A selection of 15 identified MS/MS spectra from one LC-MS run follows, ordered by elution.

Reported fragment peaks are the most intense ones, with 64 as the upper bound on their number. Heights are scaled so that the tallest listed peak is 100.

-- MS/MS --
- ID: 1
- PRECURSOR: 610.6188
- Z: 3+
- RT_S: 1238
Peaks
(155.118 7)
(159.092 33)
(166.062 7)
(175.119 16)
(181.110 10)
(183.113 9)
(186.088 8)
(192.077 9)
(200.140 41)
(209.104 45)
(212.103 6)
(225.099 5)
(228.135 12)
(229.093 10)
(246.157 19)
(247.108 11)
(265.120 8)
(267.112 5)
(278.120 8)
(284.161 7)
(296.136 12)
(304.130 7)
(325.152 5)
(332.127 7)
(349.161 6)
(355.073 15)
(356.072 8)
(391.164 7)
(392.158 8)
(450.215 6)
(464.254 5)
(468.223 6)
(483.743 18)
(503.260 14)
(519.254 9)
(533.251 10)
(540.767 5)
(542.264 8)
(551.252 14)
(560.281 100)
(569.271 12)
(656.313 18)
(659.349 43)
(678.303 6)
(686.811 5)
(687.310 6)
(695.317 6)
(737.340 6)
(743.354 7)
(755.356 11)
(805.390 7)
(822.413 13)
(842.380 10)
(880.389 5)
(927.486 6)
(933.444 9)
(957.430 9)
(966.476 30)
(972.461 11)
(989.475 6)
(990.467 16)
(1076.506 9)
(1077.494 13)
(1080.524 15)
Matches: {"NLNNYMNPNVHNTER": "probable, 90%"}
Modifications: none | Bond coverage: 6 of 14
Fragment annotation: y1 at 175.119, a2 at 200.140, b2 at 228.135, b3-NH3 at 325.152, int. NNY at 392.158, y8++ at 483.743, y4 at 519.254, y9++ at 540.767, y5 at 656.313, y8 at 966.476, y9 at 1080.524

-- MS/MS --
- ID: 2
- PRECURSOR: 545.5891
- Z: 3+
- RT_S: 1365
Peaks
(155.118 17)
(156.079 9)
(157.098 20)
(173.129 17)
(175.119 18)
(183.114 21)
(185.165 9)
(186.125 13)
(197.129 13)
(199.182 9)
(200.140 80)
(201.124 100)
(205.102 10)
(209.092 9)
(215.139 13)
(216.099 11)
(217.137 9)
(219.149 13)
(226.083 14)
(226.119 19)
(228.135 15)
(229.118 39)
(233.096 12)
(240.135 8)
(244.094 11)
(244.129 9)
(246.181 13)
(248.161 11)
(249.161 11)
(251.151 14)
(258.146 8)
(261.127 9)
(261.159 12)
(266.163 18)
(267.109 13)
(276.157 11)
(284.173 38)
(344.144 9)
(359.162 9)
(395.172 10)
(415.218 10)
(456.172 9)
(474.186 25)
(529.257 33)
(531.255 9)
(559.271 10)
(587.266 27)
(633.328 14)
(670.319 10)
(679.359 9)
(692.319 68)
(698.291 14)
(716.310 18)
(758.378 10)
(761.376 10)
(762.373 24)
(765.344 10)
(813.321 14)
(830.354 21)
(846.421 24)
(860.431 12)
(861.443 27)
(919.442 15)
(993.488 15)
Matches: {"DKDDIENIYNMHK": "confident, 99%"}
Modifications: none | Bond coverage: 10 of 12
Fragment annotation: b2-H2O at 226.119, b2 at 244.129, y2-H2O at 266.163, y2 at 284.173, int. DDI at 344.144, b3 at 359.162, y3 at 415.218, b4-H2O at 456.172, b4 at 474.186, y4 at 529.257, a5 at 559.271, b5 at 587.266, y5 at 692.319, b6-H2O at 698.291, b6 at 716.310, b7-NH3 at 813.321, b7 at 830.354, y7 at 919.442

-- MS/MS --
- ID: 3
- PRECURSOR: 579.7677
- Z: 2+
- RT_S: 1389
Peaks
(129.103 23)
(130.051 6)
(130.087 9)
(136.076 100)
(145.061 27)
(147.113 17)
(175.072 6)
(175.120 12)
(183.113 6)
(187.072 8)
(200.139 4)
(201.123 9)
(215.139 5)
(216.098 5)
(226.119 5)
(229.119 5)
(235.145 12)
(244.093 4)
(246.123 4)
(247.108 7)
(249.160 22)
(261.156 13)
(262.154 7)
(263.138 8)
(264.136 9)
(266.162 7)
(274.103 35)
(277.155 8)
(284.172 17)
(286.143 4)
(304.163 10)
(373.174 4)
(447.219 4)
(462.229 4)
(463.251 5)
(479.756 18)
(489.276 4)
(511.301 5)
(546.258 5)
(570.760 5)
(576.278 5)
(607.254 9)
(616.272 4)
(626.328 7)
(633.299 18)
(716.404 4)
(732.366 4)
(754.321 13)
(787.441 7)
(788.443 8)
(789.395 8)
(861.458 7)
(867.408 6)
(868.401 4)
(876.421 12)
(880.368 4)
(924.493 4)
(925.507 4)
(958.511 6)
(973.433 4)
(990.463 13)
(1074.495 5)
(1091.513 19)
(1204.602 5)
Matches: {"QYIFC[Carbamidomethyl]ADNK": "confident, 99%"}
Modifications: carbamidomethylation on C5 | Bond coverage: 6 of 8
Fragment annotation: y1-H2O at 129.103, y1-NH3 at 130.087, imm Y at 136.076, y1 at 147.113, y2 at 261.156, a2 at 264.136, y4 at 447.219, p-H2O++ at 570.760, y5 at 607.254, y6 at 754.321, y7 at 867.408, b7-H2O at 880.368
Further peaks fit a co-eluting peptide: SGEVYLTNSYDNIHK (3+), giving b2 at 145.061, b3 at 274.103, y2 at 284.172, b4 at 373.174, y4 at 511.301, y5 at 626.328, y6 at 789.395, y7 at 876.421, y8 at 990.463, y9 at 1091.513, y10 at 1204.602

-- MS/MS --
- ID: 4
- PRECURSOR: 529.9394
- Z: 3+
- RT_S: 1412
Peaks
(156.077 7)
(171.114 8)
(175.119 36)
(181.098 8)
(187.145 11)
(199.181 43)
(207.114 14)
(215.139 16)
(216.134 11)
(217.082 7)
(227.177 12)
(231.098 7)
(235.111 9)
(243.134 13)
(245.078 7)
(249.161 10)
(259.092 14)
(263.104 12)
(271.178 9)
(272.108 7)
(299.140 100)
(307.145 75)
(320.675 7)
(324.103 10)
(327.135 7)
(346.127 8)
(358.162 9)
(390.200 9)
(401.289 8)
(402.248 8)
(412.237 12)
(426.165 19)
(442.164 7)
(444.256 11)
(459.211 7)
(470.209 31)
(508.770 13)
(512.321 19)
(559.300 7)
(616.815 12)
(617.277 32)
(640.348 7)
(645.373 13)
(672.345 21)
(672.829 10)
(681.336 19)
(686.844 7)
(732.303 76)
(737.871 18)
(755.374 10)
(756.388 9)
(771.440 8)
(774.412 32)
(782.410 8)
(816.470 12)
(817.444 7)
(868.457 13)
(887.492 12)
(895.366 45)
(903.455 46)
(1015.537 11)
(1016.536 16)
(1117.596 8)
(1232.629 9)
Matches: {"SKEEVFLDHLNEK": "probable, 90%"}
Modifications: none | Bond coverage: 6 of 12
Fragment annotation: b2 at 216.134, y5++ at 320.675, y3 at 390.200, y5 at 640.348, y11++ at 686.844, y6 at 755.374, y7 at 868.457, y8 at 1015.537
Further peaks fit a co-eluting peptide: ILEDTLEEDKNIR (3+), giving y1 at 175.119, b2 at 227.177, y3 at 402.248, y5 at 645.373, y6 at 774.412, y7 at 903.455, y8 at 1016.536, y9 at 1117.596

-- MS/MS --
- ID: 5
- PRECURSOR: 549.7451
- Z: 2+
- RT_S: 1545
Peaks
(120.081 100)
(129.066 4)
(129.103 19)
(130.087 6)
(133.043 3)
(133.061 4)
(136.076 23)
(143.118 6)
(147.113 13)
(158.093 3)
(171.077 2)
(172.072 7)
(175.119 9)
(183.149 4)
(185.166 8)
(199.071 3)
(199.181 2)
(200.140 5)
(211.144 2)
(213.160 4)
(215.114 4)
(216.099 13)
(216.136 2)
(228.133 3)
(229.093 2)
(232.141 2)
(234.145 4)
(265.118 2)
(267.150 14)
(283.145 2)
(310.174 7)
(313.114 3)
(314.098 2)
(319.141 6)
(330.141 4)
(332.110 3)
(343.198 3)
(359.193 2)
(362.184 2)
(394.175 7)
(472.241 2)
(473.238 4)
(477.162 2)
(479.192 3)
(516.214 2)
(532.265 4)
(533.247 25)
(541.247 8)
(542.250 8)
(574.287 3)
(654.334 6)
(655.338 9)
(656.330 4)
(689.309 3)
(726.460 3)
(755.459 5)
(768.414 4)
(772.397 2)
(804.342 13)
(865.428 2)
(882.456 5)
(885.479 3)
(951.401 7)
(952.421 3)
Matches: {"FFDDTYYK": "confident, 99%"}
Modifications: none | Bond coverage: 7 of 7
Fragment annotation: imm F at 120.081, y1-H2O at 129.103, y1-NH3 at 130.087, imm Y at 136.076, y1 at 147.113, int. TY at 265.118, a2 at 267.150, y2 at 310.174, int. DDT-H2O at 314.098, int. DDT at 332.110, y3 at 473.238, y4 at 574.287, y5 at 689.309, y6 at 804.342, y7 at 951.401

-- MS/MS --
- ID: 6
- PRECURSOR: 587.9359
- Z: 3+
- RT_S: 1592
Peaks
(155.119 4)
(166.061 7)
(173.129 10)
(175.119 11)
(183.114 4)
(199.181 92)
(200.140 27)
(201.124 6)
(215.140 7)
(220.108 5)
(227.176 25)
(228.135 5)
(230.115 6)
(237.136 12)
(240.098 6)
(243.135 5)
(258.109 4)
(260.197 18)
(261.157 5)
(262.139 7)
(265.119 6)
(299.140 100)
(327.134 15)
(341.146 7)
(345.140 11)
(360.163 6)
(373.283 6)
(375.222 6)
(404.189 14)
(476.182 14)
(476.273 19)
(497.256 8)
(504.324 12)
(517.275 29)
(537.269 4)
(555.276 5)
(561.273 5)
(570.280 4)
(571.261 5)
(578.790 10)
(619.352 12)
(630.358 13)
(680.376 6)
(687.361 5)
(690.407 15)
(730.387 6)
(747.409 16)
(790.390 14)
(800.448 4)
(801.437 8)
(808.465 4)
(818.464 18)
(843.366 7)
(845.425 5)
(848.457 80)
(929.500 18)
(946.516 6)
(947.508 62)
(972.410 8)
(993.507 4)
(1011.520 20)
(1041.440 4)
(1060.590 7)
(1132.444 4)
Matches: {"VNVHDDYEC[Carbamidomethyl]LLNDR": "probable, 90%"}
Modifications: carbamidomethylation on C9 | Bond coverage: 6 of 13
Fragment annotation: y1 at 175.119, y3 at 404.189, y4 at 517.275, y5 at 630.358, y6 at 790.390, b7 at 843.366, b8 at 972.410, b9 at 1132.444
Further peaks fit a co-eluting peptide: LIEQTITLDK (2+), giving b2 at 227.176, y2 at 262.139, y3 at 375.222, y4 at 476.273, y6 at 690.407, y7 at 818.464, y8 at 947.508, y9 at 1060.590

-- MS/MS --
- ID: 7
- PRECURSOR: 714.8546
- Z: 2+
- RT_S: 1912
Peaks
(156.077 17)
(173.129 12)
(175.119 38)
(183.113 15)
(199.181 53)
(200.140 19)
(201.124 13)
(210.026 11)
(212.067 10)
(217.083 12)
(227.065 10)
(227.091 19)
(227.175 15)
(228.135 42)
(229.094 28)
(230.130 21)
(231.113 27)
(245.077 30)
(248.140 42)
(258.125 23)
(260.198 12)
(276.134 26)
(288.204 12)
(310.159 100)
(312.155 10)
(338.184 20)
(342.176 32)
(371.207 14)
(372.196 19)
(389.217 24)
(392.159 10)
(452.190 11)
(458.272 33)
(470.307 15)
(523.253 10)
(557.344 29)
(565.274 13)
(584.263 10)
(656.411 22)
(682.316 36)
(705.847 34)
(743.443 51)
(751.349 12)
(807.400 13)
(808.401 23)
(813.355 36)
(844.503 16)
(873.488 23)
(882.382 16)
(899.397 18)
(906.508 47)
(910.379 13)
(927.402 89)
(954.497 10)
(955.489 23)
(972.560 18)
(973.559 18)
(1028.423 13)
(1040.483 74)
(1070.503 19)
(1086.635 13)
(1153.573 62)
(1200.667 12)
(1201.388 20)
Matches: {"QFLLNMSQEYR": "confident, 99%"}
Modifications: none | Bond coverage: 7 of 10
Fragment annotation: y1 at 175.119, a2 at 248.140, b2-H2O at 258.125, b2 at 276.134, y2 at 338.184, b3-H2O at 371.207, b3-NH3 at 372.196, b3 at 389.217, y5 at 682.316, p-H2O++ at 705.847, y6 at 813.355, y7-NH3 at 910.379, y7 at 927.402, y8 at 1040.483, y9 at 1153.573

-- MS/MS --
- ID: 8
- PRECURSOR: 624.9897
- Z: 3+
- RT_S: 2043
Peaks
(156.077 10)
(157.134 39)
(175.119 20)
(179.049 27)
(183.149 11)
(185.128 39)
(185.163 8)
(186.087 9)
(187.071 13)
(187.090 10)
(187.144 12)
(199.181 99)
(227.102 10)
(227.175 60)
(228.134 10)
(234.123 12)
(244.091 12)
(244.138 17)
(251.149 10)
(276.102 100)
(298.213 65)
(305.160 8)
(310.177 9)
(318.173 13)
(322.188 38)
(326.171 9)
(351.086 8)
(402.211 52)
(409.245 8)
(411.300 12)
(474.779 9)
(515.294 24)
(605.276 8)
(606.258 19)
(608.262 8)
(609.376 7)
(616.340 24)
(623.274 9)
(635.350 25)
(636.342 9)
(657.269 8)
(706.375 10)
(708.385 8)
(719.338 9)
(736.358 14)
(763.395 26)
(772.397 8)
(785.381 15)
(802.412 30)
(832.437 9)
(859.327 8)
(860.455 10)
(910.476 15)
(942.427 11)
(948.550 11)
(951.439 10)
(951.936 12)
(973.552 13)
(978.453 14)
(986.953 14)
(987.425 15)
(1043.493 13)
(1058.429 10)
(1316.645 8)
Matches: {"QELHDILNFGAPEVYK": "probable, 90%"}
Modifications: none | Bond coverage: 8 of 15
Fragment annotation: y2 at 310.177, y5++ at 318.173, y3 at 409.245, b5-H2O at 605.276, b5-NH3 at 606.258, b5 at 623.274, y5 at 635.350, y6 at 706.375, b6-NH3 at 719.338, b6 at 736.358, y7 at 763.395, b7-NH3 at 832.437, y8 at 910.476

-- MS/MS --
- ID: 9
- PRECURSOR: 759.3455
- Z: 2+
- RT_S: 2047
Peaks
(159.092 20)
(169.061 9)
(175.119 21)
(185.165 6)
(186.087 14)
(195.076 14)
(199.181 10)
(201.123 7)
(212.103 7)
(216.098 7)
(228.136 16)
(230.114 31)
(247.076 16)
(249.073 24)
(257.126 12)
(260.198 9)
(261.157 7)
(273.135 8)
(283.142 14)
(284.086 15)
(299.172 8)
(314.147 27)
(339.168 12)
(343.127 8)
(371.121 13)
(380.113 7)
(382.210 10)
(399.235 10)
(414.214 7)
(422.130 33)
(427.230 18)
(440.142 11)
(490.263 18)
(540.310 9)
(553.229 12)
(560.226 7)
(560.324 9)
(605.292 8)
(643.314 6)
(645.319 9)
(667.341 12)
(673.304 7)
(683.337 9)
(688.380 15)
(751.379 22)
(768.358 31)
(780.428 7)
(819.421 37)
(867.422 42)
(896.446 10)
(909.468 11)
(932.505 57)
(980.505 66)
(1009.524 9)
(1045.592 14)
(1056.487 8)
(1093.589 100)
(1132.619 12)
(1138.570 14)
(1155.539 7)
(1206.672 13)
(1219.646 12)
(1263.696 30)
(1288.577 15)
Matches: {"TQSELSHLLEMDD": "probable, 90%"}
Modifications: none | Bond coverage: 5 of 12
Fragment annotation: b2-H2O at 212.103, b2 at 230.114, y2 at 249.073, y3 at 380.113, b8 at 896.446, b9 at 1009.524, b10 at 1138.570, y11 at 1288.577

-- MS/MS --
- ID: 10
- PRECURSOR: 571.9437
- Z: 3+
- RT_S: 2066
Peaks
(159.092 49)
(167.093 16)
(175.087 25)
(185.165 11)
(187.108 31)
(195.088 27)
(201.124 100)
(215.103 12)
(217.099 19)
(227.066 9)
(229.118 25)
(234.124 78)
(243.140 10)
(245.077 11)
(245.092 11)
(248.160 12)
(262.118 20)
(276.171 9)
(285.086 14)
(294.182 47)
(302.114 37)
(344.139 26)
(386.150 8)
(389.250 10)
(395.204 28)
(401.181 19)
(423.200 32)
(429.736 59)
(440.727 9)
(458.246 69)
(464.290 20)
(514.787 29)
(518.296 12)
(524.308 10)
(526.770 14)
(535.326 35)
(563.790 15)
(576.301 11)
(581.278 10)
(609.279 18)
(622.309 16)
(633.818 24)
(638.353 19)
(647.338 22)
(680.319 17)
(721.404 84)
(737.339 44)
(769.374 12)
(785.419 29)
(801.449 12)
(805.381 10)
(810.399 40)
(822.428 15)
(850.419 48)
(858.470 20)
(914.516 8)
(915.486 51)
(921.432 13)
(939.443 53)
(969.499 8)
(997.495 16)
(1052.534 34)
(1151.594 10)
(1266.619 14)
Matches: {"NFWDVIEYEENKK": "confident, 99%"}
Modifications: none | Bond coverage: 9 of 12
Fragment annotation: imm W at 159.092, a2 at 234.124, b2-NH3 at 245.092, b2 at 262.118, y3 at 389.250, int. WDV at 401.181, y4 at 518.296, y8++ at 526.770, y9++ at 576.301, y10++ at 633.818, y5 at 647.338, y6 at 810.399, y7-H2O at 921.432, y7 at 939.443, y8 at 1052.534, y9 at 1151.594, y10 at 1266.619
Further peaks fit a co-eluting peptide: DLGHWAGLFK (2+), giving b2 at 229.118, y2 at 294.182, b4 at 423.200, y4 at 464.290, y5 at 535.326, b5 at 609.279, b6 at 680.319, y6 at 721.404, b7 at 737.339, b8 at 850.419, y8 at 915.486, b9 at 997.495

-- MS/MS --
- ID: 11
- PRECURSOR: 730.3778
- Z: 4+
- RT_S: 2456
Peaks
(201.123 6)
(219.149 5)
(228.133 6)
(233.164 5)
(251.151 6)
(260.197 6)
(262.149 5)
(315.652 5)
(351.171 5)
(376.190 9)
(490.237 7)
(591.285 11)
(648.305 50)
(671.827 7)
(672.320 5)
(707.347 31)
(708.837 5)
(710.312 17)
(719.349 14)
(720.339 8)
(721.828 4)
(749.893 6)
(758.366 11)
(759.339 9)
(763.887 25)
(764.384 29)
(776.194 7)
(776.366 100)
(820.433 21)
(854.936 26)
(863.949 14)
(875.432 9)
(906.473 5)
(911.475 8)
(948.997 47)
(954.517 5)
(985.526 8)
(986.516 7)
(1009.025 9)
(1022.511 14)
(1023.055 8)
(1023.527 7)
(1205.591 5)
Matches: {"LTHDQDPDVALHAIISLGFVGAGTNNSR": "confident, 99%"}
Modifications: none | Bond coverage: 16 of 27
Fragment annotation: int. IS at 201.123, int. VGA at 228.133, int. LH at 251.151, y2 at 262.149, y6-H2O++ at 315.652, y7-H2O++ at 351.171, y3 at 376.190, y4 at 490.237, y5 at 591.285, y6 at 648.305, b12++ at 671.827, b13++ at 707.347, b6 at 710.312, y7 at 719.349, y8-H2O at 758.366, y8-NH3 at 759.339, b14++ at 763.887, b14++ isotope at 764.384, y8 at 776.366, b15++ at 820.433, b16-H2O++ at 854.936, b16++ at 863.949, y9 at 875.432, b17-H2O++ at 911.475, b18++ at 948.997, y10 at 1022.511, b11 at 1205.591

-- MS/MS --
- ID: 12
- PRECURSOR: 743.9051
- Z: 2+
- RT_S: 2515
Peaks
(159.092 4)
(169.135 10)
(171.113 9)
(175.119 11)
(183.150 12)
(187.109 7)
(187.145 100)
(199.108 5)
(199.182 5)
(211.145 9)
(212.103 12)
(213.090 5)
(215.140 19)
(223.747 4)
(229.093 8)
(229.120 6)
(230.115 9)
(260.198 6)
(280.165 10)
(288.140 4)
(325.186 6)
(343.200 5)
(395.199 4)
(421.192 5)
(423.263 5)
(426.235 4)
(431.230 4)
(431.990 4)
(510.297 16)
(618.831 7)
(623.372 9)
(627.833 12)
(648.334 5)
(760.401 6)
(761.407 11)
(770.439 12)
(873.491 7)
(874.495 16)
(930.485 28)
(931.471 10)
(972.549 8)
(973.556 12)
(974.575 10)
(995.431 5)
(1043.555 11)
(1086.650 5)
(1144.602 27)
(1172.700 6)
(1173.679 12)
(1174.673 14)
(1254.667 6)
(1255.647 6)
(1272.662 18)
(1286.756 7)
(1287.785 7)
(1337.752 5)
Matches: {"TIQTLC[Carbamidomethyl]FLSYLK": "confident, 99%"}
Modifications: carbamidomethylation on C6 | Bond coverage: 9 of 11
Fragment annotation: a2 at 187.145, int. QT-H2O at 212.103, b2 at 215.140, int. QT at 230.115, y2 at 260.198, b3-H2O at 325.186, b3 at 343.200, int. LC[Carbamidomethyl]F at 421.192, y3 at 423.263, b4-H2O at 426.235, y4 at 510.297, y5 at 623.372, y10-H2O++ at 627.833, y6 at 770.439, y7 at 930.485, y8 at 1043.555, y9 at 1144.602, y10-H2O at 1254.667, y10-NH3 at 1255.647, y10 at 1272.662

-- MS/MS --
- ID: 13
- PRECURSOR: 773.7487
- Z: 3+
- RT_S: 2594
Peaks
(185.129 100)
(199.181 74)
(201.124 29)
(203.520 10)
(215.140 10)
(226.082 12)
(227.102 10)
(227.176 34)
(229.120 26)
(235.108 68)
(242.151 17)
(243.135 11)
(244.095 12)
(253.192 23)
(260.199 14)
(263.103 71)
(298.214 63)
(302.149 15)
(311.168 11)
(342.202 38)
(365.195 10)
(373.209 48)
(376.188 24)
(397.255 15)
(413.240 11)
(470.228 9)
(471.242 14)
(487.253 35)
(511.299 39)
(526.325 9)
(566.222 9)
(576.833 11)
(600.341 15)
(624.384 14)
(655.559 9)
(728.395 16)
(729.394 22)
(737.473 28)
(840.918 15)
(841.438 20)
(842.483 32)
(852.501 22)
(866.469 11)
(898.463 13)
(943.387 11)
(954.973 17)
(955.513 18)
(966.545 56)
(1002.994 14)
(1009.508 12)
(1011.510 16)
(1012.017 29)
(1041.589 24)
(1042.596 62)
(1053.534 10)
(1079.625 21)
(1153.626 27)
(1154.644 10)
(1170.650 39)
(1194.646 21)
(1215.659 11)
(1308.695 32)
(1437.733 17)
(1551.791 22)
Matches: {"ALIIDLENENDINDLINHLK": "confident, 99%"}
Modifications: none | Bond coverage: 17 of 19
Fragment annotation: b2 at 185.129, y2 at 260.199, b3 at 298.214, int. IID at 342.202, int. INH at 365.195, y3 at 397.255, y4 at 511.299, b5 at 526.325, y5 at 624.384, y6 at 737.473, y14++ at 840.918, y7 at 852.501, y16++ at 954.973, y8 at 966.545, y17-NH3++ at 1002.994, y17++ at 1011.510, y17++ isotope at 1012.017, y9 at 1079.625, y10 at 1194.646, y11 at 1308.695, y12 at 1437.733, y13 at 1551.791
Further peaks fit a co-eluting peptide: DFIQSLLQINPEK (2+), giving b2 at 263.103, y3 at 373.209, b3 at 376.188, y4 at 487.253, y5 at 600.341, y6 at 728.395

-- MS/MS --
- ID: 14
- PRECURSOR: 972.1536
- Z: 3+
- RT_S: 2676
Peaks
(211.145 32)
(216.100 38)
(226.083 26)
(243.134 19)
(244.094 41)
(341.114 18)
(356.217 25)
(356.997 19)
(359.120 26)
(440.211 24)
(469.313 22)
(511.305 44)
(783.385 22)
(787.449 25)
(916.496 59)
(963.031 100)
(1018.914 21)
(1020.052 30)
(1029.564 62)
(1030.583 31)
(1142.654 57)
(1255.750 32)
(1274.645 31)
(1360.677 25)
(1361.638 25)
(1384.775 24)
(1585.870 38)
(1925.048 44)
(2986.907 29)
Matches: {"NENDESTSLPLENSELLIEYIHNLK": "probable, 90%"}
Modifications: none | Bond coverage: 9 of 24
Fragment annotation: int. LP at 211.145, a2 at 216.100, b2-H2O at 226.083, int. LE at 243.134, b2 at 244.094, b3-NH3 at 341.114, int. ELL at 356.217, int. END at 359.120, y4 at 511.305, y6 at 787.449, y7 at 916.496, y16++ at 963.031, y9 at 1142.654, y10 at 1255.750, y11 at 1384.775, y13 at 1585.870, y16 at 1925.048

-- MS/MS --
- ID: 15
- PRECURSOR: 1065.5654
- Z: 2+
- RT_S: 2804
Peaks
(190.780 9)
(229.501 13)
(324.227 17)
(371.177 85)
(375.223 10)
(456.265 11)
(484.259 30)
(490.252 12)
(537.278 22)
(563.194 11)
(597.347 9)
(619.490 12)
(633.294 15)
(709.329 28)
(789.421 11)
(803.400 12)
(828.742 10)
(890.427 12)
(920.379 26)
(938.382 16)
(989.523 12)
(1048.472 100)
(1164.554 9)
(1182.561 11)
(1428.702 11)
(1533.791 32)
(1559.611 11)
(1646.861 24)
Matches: {"C[Carbamidomethyl]PLLLSENTLSLWLDVEK": "probable, 90%"}
Modifications: carbamidomethylation on C1 | Bond coverage: 7 of 17
Fragment annotation: int. PLL at 324.227, b3 at 371.177, y3 at 375.223, a4 at 456.265, b4 at 484.259, y4 at 490.252, b5 at 597.347, y6 at 789.421, y8 at 989.523, y13 at 1533.791, y14 at 1646.861

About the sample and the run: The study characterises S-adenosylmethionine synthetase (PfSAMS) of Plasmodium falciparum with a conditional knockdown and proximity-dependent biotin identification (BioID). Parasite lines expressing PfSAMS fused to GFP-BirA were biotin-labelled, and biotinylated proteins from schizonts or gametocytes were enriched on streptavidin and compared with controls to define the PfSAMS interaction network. Biotin labelling (50 µM); streptavidin bead enrichment; SP3 tryptic digestion; nanoLC on HSS-T3 C18 with a 40-min gradient; Orbitrap Exploris 480 positive-mode DDA Top10; label-free quantification in MaxQuant; three technical replicates. Recorded for this sample: organism: Plasmodium falciparum; strain: NF54; extract: streptavidin pull-down of biotinylated proteins; method: nanoLC-MS/MS Orbitrap Exploris 480 DDA positive mode. Cleaved with trypsin. Peptides were fragmented with HCD.